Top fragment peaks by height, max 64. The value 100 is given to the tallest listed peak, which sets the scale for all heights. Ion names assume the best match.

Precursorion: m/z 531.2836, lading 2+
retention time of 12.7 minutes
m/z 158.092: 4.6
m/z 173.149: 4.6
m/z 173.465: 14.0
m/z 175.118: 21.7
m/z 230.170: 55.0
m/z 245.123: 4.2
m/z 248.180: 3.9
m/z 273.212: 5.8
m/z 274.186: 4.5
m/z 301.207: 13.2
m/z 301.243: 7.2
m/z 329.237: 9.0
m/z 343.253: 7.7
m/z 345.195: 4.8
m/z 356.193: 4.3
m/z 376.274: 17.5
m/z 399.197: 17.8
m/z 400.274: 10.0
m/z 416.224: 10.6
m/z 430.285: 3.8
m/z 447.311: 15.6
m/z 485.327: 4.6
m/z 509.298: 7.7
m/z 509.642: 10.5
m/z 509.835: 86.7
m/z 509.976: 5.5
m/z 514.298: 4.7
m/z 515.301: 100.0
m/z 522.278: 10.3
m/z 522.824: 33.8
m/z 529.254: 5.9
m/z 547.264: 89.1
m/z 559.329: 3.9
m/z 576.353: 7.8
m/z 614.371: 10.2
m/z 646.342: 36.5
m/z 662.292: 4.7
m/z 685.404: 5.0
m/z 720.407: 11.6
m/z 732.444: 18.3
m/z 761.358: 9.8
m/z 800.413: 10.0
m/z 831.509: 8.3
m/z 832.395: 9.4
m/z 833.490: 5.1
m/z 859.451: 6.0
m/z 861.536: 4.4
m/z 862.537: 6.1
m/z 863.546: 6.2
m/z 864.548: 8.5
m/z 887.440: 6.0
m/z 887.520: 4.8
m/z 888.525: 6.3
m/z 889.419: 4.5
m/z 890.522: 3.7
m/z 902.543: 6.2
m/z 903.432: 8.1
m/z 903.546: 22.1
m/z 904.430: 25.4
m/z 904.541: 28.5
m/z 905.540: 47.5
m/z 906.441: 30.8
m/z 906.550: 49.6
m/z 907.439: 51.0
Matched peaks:
175.118 → y1+
416.224 → y4+
547.264 → y5+
662.292 → y6+
761.358 → y7+
301.207 → b1+
400.274 → b2+
515.301 → b3+
646.342 → b4+
800.413 → b6+
887.440 → b7+
158.092 → y1-NH3+
245.123 → y2-NH3+
399.197 → y4-NH3+
529.254 → y5-H2O+
273.212 → a1+
859.451 → a7+
522.278 → p-H2O++
230.170 → cleaved tag
Top candidate: (tmt)-AVDMPGSR
Confidence: 99%
PTMs: a TMT 6/10/11-plex tag on the N-terminus
Chemical formula: C41[13C]4H77N12[15N]O14S
Precursor error: -1.1 ppm
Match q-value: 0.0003
From protein: Putative recessive suppressor of secretory protein (CTHT_0073800, G0SHY3)
Residues: 428-435
Protein's organism: Chaetomium thermophilum
Neutral mass: 1060.553 Da
Order taken from the database: P5-G6

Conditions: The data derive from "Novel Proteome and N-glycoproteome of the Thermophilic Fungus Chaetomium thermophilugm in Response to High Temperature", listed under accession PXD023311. Biological source: Thermochaetoides thermophila. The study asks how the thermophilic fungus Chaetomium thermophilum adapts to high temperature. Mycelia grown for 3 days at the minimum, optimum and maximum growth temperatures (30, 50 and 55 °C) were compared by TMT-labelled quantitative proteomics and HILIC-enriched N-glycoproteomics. Recorded for this sample: strain: CGMCC 3.17990; material: mycelium; medium: CCM medium; time: 3 days growth; temperature: 30, 50 and 55 °C mixed in one TMT set; fraction: 1. Cleavage enzyme: trypsin. MS instrument: Q Exactive Plus | fragmentation: HCD.